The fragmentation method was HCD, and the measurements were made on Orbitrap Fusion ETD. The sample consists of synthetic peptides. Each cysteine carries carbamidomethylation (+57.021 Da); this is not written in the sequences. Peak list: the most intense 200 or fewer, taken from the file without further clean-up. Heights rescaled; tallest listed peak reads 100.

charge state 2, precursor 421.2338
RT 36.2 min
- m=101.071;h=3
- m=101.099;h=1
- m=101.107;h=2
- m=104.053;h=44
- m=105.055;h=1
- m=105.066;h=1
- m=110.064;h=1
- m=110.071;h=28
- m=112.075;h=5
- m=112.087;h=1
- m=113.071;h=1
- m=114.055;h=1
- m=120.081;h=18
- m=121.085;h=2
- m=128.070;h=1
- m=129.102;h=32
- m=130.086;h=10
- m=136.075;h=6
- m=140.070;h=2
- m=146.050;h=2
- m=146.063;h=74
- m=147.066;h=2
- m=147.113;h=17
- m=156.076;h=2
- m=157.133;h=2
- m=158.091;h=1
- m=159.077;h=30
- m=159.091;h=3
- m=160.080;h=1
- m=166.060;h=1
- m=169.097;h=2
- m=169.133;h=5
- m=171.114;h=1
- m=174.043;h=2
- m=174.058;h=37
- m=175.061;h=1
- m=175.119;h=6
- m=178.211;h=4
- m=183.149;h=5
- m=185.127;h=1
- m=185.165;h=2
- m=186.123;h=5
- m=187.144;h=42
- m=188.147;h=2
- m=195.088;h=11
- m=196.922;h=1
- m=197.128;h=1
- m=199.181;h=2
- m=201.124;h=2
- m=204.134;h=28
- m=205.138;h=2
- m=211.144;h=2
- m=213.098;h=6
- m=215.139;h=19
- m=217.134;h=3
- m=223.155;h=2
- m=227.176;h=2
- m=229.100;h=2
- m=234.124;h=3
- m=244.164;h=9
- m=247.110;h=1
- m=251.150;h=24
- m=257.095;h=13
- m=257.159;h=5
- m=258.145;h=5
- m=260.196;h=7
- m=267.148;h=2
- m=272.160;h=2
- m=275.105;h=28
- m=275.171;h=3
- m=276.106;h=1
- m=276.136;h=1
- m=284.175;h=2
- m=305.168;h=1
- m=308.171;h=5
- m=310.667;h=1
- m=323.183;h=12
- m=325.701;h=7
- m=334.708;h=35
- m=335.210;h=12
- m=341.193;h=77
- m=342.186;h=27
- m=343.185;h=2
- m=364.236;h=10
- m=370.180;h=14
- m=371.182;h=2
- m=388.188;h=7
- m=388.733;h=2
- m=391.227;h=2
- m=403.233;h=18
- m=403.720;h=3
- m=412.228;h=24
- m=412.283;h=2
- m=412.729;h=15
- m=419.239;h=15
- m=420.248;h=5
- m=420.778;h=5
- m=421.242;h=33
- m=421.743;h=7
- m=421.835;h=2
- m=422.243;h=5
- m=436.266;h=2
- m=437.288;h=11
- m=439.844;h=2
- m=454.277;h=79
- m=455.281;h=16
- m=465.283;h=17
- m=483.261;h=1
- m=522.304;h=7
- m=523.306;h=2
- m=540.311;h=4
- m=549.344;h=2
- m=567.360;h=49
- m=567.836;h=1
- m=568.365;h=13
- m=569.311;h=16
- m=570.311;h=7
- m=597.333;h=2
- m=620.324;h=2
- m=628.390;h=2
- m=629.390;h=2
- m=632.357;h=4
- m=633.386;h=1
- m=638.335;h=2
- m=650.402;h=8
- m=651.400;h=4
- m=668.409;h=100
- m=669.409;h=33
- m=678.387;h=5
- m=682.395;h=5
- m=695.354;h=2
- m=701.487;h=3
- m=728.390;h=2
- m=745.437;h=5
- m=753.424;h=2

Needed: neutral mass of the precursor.
The calculation (m/z − 1.00728) × 2 returns 840.453 Da.

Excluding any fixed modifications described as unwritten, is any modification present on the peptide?
Yes, the peptide is modified: acetylation on the N-terminus.

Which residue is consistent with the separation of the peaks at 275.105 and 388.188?
Taking the difference yields 113.083, in agreement with leucine or isoleucine (L/I), residue mass 113.084.

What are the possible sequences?
[Acetyl]-MTLLHGK
Assignment confidence: 90%

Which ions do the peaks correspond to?
147.113: y1; 204.134: y2; 341.193: y3; 454.277: y4; 567.360: y5; 668.409: y6; 334.708: y6^2; 174.058: b1; 275.105: b2; 388.188: b3; 638.335: b5; 695.354: b6; 129.102: y1-H2O; 130.086: y1-NH3; 186.123: y2-H2O; 323.183: y3-H2O; 436.266: y4-H2O; 650.402: y6-H2O; 325.701: y6-H2O^2; 257.095: b2-H2O; 370.180: b3-H2O; 483.261: b4-H2O; 620.324: b5-H2O; 310.667: b5-H2O^2; 146.063: a1; 247.110: a2; 412.228: precursor-H2O^2; 187.144: internal-TL-CO; 195.088: internal-HG; 197.128: internal-TL-H2O; 199.181: internal-LL-CO; 215.139: internal-TL; 223.155: internal-LH-CO; 227.176: internal-LL; 251.150: internal-LH; 308.171: internal-LHG; 364.236: internal-LLH; 465.283: internal-TLLH; 101.107: K immonium; 104.053: M immonium; 110.071: H immonium; 105.055: M immonium+i; 147.066: a1+i; 175.061: b1+i; 188.147: internal-TL-CO+i; 205.138: y2+i; 335.210: y6^2+i; 371.182: b3-H2O+i; 412.729: precursor-H2O^2+i; 455.281: y4+i; 568.365: y5+i; 651.400: y6-H2O+i; 669.409: y6+i

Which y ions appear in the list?
y1, y2, y3, y4, y5 and y6.

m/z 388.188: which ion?
At m/z 388.188: b3, corresponding to the first 3 residues (MTL), charge 1+.

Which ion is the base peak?
m/z 668.409: y6, the last 6 residues (TLLHGK), charge 1+.